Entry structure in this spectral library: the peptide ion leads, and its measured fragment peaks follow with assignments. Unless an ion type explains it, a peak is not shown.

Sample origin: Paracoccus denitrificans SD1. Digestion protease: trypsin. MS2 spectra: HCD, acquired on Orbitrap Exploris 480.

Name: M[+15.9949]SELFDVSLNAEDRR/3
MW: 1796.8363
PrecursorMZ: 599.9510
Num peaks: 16
166.114 80 y2²⁺
171.077 97 b2-CH4SO
175.119 465 y1
207.080 200 a2
235.074 292 b2
331.220 232 y2
364.117 243 b3
480.747 95 y8²⁺
530.281 581 y9²⁺
587.797 517 y10²⁺
661.328 999 y11²⁺
709.359 58 y12-NH3²⁺
717.870 759 y12²⁺
773.386 226 y13-H2O²⁺
782.393 352 y13²⁺
825.905 331 y14²⁺
Confidence: 0.99